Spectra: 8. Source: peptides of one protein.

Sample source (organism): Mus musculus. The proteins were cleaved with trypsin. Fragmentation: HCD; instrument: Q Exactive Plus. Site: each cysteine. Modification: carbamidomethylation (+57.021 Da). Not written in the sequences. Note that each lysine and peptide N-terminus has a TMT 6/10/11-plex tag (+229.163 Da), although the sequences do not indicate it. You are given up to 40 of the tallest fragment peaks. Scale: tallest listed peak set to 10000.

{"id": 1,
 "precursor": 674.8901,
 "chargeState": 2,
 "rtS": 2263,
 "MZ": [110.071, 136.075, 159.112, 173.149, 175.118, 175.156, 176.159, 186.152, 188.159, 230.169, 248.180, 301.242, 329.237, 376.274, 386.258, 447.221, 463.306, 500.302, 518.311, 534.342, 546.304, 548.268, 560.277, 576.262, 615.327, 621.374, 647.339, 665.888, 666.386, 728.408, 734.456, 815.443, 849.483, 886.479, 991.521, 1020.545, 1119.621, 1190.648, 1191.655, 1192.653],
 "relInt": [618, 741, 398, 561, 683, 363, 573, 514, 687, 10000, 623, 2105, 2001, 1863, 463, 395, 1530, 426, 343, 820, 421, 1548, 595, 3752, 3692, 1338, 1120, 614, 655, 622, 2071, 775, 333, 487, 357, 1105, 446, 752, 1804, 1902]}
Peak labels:
y1 376.274
y2 463.306
y3 534.342
y4 621.374
y5 734.456
y6 849.483
y8 1020.545
b1 329.237
b2 386.258
b3 500.302
b4 615.327
b5 728.408
b6 815.443
b7 886.479
a1 301.242
precursor-H2O²⁺ 665.888
cleaved tag 230.169
precursor-H2O²⁺ iso1 666.386
Potential peptides:
#1 VGNDLSASK | 0.99

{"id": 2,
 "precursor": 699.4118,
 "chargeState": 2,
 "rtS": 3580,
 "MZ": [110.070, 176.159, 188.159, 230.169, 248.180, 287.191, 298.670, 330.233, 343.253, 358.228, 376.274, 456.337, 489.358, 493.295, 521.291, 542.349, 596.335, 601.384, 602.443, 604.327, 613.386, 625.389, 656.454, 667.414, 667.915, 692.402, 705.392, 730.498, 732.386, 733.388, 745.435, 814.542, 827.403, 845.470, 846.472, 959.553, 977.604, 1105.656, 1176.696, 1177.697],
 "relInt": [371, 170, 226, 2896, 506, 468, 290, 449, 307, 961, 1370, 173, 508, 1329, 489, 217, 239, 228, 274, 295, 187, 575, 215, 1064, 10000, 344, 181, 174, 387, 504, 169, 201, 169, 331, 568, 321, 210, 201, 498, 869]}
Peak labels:
y1 376.274
y2 489.358
y3 602.443
y4 730.498
b1 287.191
b2 358.228
b3 521.291
b4-CH4SO 604.327
b5-CH4SO 732.386
b6-CH4SO 845.470
a2 330.233
a3 493.295
precursor-CH4SO²⁺ 667.414
cleaved tag 230.169
Potential peptides:
#1 GAYM[Oxidation]QLLK | 0.99

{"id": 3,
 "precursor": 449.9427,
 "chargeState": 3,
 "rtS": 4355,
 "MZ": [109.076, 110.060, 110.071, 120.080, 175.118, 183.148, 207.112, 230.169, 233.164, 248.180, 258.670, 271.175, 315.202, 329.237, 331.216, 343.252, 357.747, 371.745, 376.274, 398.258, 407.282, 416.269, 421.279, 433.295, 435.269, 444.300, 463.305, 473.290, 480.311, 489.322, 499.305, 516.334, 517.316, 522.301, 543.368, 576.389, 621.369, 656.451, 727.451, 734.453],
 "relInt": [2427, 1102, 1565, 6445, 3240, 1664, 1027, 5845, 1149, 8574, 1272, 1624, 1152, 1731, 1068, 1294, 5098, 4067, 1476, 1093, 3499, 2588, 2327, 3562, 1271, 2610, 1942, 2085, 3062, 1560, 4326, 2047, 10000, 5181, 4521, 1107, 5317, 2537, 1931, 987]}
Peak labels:
y1 175.118
y3 435.269
y4 522.301
y5 621.369
y6 734.453
b1 329.237
b2 416.269
b3 517.316
b5 727.451
y2-NH3 271.175
b2-H2O 398.258
b3-H2O 499.305
a3 489.322
immonium F 120.080
cleaved tag 230.169
Potential peptides:
#1 VSTPIVSFIR | 0.99

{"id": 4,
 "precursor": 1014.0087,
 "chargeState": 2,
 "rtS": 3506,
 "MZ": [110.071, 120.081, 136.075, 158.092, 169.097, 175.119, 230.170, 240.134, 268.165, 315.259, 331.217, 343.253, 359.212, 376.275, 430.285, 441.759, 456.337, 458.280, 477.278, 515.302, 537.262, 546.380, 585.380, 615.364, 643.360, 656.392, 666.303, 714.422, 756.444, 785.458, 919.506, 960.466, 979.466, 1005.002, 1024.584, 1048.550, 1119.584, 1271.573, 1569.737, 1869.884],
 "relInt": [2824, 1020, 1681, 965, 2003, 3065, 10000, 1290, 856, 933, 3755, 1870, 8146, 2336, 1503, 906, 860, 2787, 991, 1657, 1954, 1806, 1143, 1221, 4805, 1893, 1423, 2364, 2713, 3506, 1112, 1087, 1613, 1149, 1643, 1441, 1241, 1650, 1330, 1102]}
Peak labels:
y1 175.119
y5 537.262
y6 666.303
y9 979.466
y11 1271.573
y14 1569.737
b1 359.212
b2 458.280
b3 515.302
b4 643.360
b5 756.444
b6 919.506
b7 1048.550
b8 1119.584
y1-NH3 158.092
a1 331.217
a2 430.285
a4 615.364
precursor-H2O²⁺ 1005.002
immonium Y 136.075
cleaved tag 230.170
Potential peptides:
#1 EVGQIYEALEETSSSR | 0.99

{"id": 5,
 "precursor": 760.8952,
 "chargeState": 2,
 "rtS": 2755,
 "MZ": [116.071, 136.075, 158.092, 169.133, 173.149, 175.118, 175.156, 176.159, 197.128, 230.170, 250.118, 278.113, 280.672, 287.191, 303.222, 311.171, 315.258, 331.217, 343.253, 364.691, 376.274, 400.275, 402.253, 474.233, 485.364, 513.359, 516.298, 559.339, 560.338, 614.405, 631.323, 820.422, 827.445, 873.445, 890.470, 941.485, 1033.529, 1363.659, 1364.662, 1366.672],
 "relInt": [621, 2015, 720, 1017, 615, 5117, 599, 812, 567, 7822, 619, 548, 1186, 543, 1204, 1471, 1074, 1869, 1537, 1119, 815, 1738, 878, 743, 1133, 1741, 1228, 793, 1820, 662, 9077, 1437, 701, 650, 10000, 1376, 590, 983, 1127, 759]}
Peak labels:
y1 175.118
y7 890.470
b1 331.217
b2 402.253
b3 516.298
b4 631.323
b6 827.445
b7 941.485
y1-NH3 158.092
y7-NH3 873.445
a1 303.222
int(PV-CO) 169.133
int(PV) 197.128
int(NY-CO) 250.118
int(NY) 278.113
int(PVN) 311.171
int(PVNY) 474.233
immonium Y 136.075
cleaved tag 230.170
Potential peptides:
#1 TANDPVNYLER | 0.99

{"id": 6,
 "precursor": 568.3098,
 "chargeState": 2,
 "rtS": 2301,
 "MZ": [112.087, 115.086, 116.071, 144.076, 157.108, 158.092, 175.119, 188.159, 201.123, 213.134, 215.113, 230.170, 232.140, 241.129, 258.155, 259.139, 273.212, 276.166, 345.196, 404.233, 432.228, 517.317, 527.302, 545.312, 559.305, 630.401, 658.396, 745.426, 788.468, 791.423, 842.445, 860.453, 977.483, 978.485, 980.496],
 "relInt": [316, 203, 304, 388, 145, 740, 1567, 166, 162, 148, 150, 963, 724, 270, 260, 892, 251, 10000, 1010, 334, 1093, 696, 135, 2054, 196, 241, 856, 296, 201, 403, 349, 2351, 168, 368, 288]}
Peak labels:
y1 175.119
y2 276.166
y7 791.423
b1 345.196
b2 432.228
b3 545.312
b4 658.396
b5 745.426
b6 860.453
y1-H2O 157.108
y1-NH3 158.092
y2-H2O 258.155
y2-NH3 259.139
b3-H2O 527.302
b6-H2O 842.445
a2 404.233
a3 517.317
a4 630.401
precursor-H2O²⁺ 559.305
int(SL) 201.123
immonium R-NH3 112.087
cleaved tag 230.170
Potential peptides:
#1 DSLISDTR | 0.99

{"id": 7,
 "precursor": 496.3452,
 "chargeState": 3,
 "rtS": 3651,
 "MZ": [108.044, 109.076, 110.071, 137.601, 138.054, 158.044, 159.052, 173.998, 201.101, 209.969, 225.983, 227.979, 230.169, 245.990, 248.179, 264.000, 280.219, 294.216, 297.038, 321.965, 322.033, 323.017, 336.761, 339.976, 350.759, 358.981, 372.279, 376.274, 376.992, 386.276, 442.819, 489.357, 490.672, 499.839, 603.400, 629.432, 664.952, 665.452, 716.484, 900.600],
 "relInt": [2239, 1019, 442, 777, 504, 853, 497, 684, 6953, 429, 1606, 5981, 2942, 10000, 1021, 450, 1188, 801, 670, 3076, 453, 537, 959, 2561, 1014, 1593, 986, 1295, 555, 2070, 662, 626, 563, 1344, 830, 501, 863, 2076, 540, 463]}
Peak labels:
y1 376.274
y2 489.357
y3 603.400
y4 716.484
y6 900.600
b1²⁺ 294.216
b2²⁺ 350.759
b3²⁺ 386.276
b4²⁺ 442.819
b5²⁺ 499.839
precursor-NH3³⁺ 490.672
cleaved tag 230.169
Potential peptides:
#1 KLALNLK | 0.99

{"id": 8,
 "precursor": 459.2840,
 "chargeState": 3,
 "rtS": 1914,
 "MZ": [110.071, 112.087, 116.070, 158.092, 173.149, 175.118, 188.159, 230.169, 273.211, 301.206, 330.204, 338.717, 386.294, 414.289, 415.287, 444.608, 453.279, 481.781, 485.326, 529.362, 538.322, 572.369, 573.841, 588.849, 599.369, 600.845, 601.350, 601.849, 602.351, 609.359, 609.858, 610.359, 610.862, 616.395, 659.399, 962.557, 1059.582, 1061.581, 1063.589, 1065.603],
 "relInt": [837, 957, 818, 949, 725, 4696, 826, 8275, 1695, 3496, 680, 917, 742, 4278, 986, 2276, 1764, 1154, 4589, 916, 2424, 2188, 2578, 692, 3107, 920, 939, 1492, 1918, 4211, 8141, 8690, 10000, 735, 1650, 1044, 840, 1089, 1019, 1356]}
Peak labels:
y1 175.118
y4²⁺ 338.717
y7 962.557
y7²⁺ 481.781
y8²⁺ 538.322
b1 301.206
b2 414.289
b3 485.326
b4 599.369
y1-NH3 158.092
y3-NH3 572.369
y4-NH3 659.399
y4-NH3²⁺ 330.204
a1 273.211
a2 386.294
precursor-H2O³⁺ 453.279
immonium R-NH3 112.087
cleaved tag 230.169
Potential peptides:
#1 AIANTSGKR | 0.99

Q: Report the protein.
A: Interferon-induced very large GTPase 1 (Gvin1, Q80SU7).